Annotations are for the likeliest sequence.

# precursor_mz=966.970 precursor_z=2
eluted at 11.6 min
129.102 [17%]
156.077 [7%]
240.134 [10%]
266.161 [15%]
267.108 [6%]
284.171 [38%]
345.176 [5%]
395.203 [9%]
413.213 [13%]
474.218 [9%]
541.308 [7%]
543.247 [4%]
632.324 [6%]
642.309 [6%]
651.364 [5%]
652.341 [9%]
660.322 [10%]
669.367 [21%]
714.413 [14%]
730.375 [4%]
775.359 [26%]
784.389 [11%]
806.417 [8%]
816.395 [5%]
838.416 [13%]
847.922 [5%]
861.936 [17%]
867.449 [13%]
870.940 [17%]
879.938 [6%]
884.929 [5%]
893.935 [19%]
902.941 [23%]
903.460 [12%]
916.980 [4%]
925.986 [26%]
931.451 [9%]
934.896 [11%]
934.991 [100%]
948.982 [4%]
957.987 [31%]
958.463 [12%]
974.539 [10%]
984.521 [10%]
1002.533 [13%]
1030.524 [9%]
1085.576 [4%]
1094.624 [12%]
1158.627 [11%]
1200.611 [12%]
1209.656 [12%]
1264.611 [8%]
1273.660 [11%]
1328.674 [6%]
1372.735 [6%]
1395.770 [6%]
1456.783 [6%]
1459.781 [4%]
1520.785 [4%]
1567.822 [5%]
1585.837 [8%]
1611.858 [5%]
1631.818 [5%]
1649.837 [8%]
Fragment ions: y(1)-H2O at 129.102, b(2)-H2O at 240.134, y(2)-H2O at 266.161, y(2) at 284.171, b(3) at 345.176, y(3)-H2O at 395.203, y(3) at 413.213, b(4) at 474.218, y(4) at 541.308, b(5)-H2O at 543.247, a(6) at 632.324, b(6)-H2O at 642.309, y(5)-H2O at 651.364, y(5)-NH3 at 652.341, b(6) at 660.322, y(5) at 669.367, y(6) at 784.389, precursor-NH3 2+ at 958.463
Likeliest peptide: KESESVDKVM(+15.99)DQKEHK
Probability: 0.99
Chemical formula: C79H133N23O31S
Monoisotopic mass: 1931.9259 Da
Share of listed intensity explained: 27%
From protein: Heterogeneous nuclear ribonucleoprotein D0 (HNRNPD, Q14103)
Position in protein: 146-161
Neutral mass: 1931.925 Da

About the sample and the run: Material from Homo sapiens was analysed. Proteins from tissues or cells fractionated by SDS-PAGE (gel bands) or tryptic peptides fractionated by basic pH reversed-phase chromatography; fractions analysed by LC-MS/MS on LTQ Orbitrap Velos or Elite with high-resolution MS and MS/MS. Experimental condition: clinical group: histologically normal; time: fetal; material: gut; extract: basic reversed-phase peptide fractionation; method: basic reversed-phase fractionation, LTQ Orbitrap Elite; fraction: 09. The spectra were recorded with HCD fragmentation.